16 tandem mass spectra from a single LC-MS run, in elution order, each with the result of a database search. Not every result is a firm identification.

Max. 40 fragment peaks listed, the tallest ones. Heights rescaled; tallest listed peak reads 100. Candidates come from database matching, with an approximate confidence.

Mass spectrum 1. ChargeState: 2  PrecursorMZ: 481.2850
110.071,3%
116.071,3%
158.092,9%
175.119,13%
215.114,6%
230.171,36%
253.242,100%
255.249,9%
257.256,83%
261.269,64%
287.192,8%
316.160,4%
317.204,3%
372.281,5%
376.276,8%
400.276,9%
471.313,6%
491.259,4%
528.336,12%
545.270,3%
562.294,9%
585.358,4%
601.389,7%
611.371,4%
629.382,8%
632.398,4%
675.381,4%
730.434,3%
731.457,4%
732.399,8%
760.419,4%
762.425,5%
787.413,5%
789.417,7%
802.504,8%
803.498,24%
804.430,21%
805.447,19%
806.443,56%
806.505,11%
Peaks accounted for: {"y1 +R": 175.12, "y6": 562.29, "y7 +I": 675.38, "b1 +[TMT6plex]-G": 287.19, "b2 +I": 400.28, "b5 +TGA": 629.38, "b6 +T": 730.43, "y1-NH3": 158.09, "y2-NH3": 215.11, "y3-NH3": 316.16, "y6-NH3": 545.27, "b5-H2O": 611.37, "a2": 372.28, "a5": 601.39, "tag ion": 230.17}
Putative peptide: [TMT6plex]-GITGATGR
Reliability: leaning, 80%
Other candidates: anything else (doubtful, 20%)
Precursor neutral mass: 960.555 Da

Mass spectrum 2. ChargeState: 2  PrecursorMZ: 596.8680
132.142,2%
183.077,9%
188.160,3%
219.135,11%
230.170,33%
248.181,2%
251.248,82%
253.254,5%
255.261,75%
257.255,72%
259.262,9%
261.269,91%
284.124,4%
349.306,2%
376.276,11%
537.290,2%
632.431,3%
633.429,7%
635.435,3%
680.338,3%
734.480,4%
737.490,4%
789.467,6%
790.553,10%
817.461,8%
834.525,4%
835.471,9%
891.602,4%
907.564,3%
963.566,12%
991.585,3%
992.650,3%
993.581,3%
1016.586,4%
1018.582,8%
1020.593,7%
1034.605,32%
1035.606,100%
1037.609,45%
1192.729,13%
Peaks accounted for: {"y1 +K[TMT6plex]": 376.28, "y3 +GK[TMT6plex]": 790.55, "y4 +T": 891.60, "y5 +T": 992.65, "b6": 817.46, "b2-H2O": 183.08, "b3-H2O": 284.12, "a6": 789.47, "precursor": 1192.73, "tag ion": 230.17}
Putative peptide: [Acetyl]-SATTGK[TMT6plex]K[TMT6plex]
Reliability: fairly confident, 85%
Other candidates: anything else (doubtful, 15%)
Explained intensity: 14%; Precursor neutral mass: 1191.721 Da

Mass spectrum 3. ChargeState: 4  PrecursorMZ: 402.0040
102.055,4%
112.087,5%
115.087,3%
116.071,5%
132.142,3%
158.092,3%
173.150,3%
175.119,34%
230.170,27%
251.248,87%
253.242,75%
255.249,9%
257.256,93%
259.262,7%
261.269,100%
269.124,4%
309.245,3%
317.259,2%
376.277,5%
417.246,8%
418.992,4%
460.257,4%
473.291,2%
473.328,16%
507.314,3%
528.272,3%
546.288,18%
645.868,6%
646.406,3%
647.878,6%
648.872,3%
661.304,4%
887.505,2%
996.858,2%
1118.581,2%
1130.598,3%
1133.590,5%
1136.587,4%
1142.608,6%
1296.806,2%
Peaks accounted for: {"y1 +R": 175.12, "y3 +LE": 417.25, "y4 +E": 546.29, "y5 +D": 661.30, "y1-NH3": 158.09, "y4-H2O": 528.27, "E immonium": 102.06, "R-NH3 immonium": 112.09, "tag ion": 230.17}
Putative peptide: [TMT6plex]-K[TMT6plex]K[TMT6plex]DELER
Reliability: fairly confident, 90%
Explained intensity: 18%; Precursor neutral mass: 1603.987 Da

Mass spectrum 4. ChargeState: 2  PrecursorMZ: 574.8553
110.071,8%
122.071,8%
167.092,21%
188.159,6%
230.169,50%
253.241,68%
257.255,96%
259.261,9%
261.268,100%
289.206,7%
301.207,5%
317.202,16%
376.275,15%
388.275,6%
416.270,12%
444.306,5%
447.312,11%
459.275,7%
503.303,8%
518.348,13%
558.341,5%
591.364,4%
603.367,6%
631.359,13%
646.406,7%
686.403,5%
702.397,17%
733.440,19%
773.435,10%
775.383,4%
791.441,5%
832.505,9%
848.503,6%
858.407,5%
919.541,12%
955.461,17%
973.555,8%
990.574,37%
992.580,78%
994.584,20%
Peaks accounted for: {"y1 +K[TMT6plex]": 376.28, "y3 +QS": 591.36, "y6 +ASV": 848.50, "b1 +[TMT6plex]-A": 301.21, "b3 +AS": 459.28, "b4 +V": 558.34, "b5 +Q": 686.40, "b6 +S": 773.44, "tag ion": 230.17}
Putative peptide: [TMT6plex]-AASVQSK[TMT6plex]
Reliability: tentative, 50%
Other candidates: anything else (tentative, 50%)
Precursor neutral mass: 1147.696 Da

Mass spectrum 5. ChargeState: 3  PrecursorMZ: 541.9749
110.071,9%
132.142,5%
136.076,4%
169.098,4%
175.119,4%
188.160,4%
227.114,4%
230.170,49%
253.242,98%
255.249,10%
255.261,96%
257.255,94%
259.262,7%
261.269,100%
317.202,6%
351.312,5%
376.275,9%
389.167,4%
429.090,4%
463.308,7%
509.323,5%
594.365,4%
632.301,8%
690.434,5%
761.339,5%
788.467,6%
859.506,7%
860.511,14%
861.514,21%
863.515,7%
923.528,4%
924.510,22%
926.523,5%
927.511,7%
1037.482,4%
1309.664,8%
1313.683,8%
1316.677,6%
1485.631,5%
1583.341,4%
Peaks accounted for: {"y4": 389.17, "y6 +SR": 632.30, "y7 +E": 761.34, "y9 +YL": 1037.48, "Y immonium": 136.08, "tag ion": 230.17}
Putative peptide: [TMT6plex]-K[TMT6plex]YLESRPADS
Reliability: leaning, 80%
Other candidates: anything else (doubtful, 20%)
Precursor neutral mass: 1622.903 Da

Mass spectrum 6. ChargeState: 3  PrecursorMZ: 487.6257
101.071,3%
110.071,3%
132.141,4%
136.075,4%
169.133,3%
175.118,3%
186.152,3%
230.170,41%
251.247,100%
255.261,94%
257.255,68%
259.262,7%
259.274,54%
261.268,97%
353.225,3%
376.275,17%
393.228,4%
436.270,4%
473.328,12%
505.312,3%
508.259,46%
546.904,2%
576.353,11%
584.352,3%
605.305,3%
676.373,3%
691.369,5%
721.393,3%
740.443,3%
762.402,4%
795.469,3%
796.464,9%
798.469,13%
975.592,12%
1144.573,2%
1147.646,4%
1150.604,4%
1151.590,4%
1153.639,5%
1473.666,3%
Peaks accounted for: {"y1 +K[TMT6plex]": 376.28, "y2 +P": 473.33, "b1 +[TMT6plex]-Y": 393.23, "b2 +D": 508.26, "b3 +P": 605.31, "y3-NH3": 584.35, "Q immonium": 101.07, "Y immonium": 136.08, "tag ion": 230.17}
Putative peptide: [TMT6plex]-YDPVRQPK[TMT6plex]
Reliability: leaning, 65%
Other candidates: anything else (doubtful, 35%)
Precursor neutral mass: 1459.855 Da

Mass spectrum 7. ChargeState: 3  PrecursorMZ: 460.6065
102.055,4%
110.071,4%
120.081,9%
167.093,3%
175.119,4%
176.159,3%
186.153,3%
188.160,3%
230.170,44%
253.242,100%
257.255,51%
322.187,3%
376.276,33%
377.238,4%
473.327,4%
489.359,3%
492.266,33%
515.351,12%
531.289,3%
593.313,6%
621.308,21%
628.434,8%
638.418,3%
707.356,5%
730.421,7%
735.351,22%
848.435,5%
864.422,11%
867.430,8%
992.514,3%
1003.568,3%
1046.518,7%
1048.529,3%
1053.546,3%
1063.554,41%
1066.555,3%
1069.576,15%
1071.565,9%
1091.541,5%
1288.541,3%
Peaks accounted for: {"y1 +K[TMT6plex]": 376.28, "y6": 1003.57, "b1 +[TMT6plex]-F": 377.24, "b2 +D": 492.27, "b3 +E": 621.31, "b4 +N": 735.35, "b5 +L": 848.44, "y2-NH3": 515.35, "y3-NH3": 628.43, "a3": 593.31, "a4": 707.36, "E immonium": 102.06, "F immonium": 120.08, "tag ion": 230.17}
Putative peptide: [TMT6plex]-FDENLRK[TMT6plex]
Reliability: fairly confident, 95%
Explained intensity: 41%; Precursor neutral mass: 1378.798 Da

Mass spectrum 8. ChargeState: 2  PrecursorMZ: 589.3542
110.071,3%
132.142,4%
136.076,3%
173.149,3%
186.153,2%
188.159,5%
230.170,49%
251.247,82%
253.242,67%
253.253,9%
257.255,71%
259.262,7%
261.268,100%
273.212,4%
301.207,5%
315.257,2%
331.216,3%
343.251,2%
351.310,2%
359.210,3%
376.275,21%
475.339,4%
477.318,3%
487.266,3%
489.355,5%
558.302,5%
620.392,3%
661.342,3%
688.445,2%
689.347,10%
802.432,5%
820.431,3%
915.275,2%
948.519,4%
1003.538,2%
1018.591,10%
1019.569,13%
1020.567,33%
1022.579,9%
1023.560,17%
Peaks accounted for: {"y1 +K[TMT6plex]": 376.28, "y2 +L": 489.36, "y3 +M": 620.39, "b1 +[TMT6plex]-A": 301.21, "b3 +GE": 487.27, "b4 +A": 558.30, "b5 +M": 689.35, "b6 +L": 802.43, "a1": 273.21, "tag ion": 230.17}
Putative peptide: [TMT6plex]-AGEAMLK[TMT6plex]
Reliability: tentative, 60%
Other candidates: anything else (tentative, 40%)
Precursor neutral mass: 1176.694 Da

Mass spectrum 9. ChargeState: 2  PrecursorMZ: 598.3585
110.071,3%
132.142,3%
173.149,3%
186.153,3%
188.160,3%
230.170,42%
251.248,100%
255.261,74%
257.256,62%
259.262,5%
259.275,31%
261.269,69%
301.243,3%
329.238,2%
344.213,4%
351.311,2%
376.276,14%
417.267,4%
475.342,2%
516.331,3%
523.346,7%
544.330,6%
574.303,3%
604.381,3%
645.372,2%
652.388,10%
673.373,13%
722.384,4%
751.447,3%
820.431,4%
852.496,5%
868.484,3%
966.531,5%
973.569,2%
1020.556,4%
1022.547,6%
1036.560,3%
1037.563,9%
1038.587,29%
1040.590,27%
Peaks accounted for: {"y1 +K[TMT6plex]": 376.28, "y2 +F": 523.35, "y3 +E": 652.39, "y4 +V": 751.45, "y5 +T": 852.50, "b2 +[TMT6plex]-GG": 344.21, "b4 +TV": 544.33, "b5 +E": 673.37, "b6 +F": 820.43, "a3": 417.27, "a4": 516.33, "tag ion": 230.17}
Putative peptide: [TMT6plex]-GGTVEFK[TMT6plex]
Reliability: leaning, 80%
Other candidates: anything else (doubtful, 20%)
Precursor neutral mass: 1194.702 Da

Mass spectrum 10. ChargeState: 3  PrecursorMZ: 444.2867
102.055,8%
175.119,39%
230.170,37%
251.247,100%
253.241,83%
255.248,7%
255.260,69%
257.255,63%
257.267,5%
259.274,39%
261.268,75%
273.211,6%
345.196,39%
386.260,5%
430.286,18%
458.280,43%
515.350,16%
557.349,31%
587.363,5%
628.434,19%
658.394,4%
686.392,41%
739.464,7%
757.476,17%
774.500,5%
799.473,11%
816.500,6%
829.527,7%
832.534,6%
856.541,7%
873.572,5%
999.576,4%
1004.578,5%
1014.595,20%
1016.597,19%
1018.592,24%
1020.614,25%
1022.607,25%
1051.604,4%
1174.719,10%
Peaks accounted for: {"y1 +R": 175.12, "y4 +ELK[TMT6plex]": 774.50, "y5 +V": 873.57, "b1 +[TMT6plex]-D": 345.20, "b2 +I": 458.28, "b3 +V": 557.35, "b4 +E": 686.39, "b5 +L": 799.47, "y2-NH3": 515.35, "y3-NH3": 628.43, "y4-NH3": 757.48, "y5-NH3": 856.54, "a2": 430.29, "a4": 658.39, "E immonium": 102.06, "tag ion": 230.17}
Putative peptide: [TMT6plex]-DIVELK[TMT6plex]R
Reliability: fairly confident, 95%
Explained intensity: 36%; Precursor neutral mass: 1329.838 Da

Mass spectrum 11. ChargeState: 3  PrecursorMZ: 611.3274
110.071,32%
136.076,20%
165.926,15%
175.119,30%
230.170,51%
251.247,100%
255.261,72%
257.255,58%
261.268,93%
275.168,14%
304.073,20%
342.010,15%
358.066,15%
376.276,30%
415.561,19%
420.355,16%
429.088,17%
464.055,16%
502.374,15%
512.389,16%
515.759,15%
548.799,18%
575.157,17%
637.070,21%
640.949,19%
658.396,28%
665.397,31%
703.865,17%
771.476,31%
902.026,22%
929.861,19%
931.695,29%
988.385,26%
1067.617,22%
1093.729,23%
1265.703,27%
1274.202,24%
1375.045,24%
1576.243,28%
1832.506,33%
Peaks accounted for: nothing assigned
Putative peptide: unassigned
Precursor neutral mass: 1830.960 Da

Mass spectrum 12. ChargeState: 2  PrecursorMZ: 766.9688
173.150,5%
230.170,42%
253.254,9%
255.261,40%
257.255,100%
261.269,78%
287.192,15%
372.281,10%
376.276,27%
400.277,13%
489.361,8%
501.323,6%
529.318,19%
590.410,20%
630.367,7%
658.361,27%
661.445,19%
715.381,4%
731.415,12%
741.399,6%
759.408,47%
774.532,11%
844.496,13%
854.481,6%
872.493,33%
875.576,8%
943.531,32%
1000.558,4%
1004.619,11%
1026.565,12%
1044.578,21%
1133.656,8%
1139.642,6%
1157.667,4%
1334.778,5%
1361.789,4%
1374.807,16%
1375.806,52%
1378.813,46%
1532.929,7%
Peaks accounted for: {"y1 +K[TMT6plex]": 376.28, "y2 +I": 489.36, "y7": 1004.62, "y8 +E": 1133.66, "b1 +[TMT6plex]-G": 287.19, "b2 +I": 400.28, "b3 +E": 529.32, "b8": 1044.58, "b9 +I": 1157.67, "b8-H2O": 1026.57, "b9-H2O": 1139.64, "a2": 372.28, "a3": 501.32, "precursor": 1532.93, "tag ion": 230.17}
Putative peptide: [TMT6plex]-GIELDISSIK[TMT6plex]
Reliability: leaning, 65%
Other candidates: anything else (doubtful, 35%)
Precursor neutral mass: 1531.923 Da

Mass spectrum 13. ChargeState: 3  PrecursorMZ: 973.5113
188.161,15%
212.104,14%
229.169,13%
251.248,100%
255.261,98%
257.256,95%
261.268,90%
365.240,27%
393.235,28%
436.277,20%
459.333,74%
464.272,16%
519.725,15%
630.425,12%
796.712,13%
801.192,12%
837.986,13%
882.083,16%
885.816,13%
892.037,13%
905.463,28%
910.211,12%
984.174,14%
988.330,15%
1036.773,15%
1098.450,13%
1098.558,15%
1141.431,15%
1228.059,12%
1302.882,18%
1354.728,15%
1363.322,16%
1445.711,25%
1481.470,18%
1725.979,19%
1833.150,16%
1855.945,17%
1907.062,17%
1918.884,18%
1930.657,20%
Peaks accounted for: {"b1 +[TMT6plex]-Y": 393.24, "b2 +A": 464.27, "b6": 905.46, "b11": 1445.71, "b8-H2O": 1098.56, "a1": 365.24, "a2": 436.28}
Putative peptide: [TMT6plex]-YAPNTEPNSIEK[TMT6plex]DFEK[TMT6plex]YW
Reliability: tentative, 50%
Other candidates: anything else (tentative, 50%)
Precursor neutral mass: 2917.512 Da

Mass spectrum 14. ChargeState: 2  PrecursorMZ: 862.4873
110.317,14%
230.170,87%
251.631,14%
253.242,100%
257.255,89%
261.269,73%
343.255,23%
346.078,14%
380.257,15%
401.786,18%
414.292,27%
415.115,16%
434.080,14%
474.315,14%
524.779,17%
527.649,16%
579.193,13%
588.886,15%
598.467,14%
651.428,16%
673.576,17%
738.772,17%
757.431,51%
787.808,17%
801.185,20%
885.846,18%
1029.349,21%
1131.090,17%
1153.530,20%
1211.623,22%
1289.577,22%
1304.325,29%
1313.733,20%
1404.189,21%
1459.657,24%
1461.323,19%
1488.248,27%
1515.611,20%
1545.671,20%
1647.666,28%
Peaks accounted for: {"y7": 1211.62, "b1 +[TMT6plex]-L": 343.26, "b2 +A": 414.29, "b5 +VED": 757.43, "tag ion": 230.17}
Putative peptide: [TMT6plex]-LAVEDWLYEK[TMT6plex]
Reliability: tentative, 50%
Other candidates: anything else (tentative, 50%)
Precursor neutral mass: 1722.960 Da

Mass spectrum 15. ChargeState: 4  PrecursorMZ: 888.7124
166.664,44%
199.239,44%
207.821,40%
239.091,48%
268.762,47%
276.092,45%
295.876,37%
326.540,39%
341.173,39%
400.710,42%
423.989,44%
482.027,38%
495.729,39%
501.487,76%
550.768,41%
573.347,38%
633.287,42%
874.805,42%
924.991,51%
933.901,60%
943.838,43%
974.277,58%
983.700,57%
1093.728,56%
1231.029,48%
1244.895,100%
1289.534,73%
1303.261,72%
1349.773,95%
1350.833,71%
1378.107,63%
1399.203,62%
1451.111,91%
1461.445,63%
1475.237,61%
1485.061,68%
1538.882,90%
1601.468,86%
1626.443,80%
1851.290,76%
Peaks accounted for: nothing assigned
Putative peptide: unidentified
Precursor neutral mass: 3550.820 Da

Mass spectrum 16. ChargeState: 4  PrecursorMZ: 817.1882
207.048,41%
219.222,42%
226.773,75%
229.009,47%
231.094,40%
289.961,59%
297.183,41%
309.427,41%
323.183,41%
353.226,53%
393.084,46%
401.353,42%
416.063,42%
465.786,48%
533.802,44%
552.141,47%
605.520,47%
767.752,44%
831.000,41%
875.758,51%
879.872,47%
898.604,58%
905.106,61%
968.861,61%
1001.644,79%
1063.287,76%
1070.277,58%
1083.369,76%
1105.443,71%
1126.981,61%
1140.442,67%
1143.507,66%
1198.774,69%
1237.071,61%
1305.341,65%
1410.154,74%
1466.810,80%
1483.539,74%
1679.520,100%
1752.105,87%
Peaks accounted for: nothing assigned
Putative peptide: no reliable match
Precursor neutral mass: 3264.724 Da

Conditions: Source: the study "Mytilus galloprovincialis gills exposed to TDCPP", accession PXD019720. Sample: Mytilus galloprovincialis. Sample conditions: run type: fraction series; material: gills; mixed conditions: control, solvent control (acetone) and TDCPP 10 µg/L at 7 and 28 days; extract: high pH reversed-phase peptide fraction; fraction: fraction 5. Proteolysis was carried out with trypsin. The instrument was LTQ Orbitrap Elite.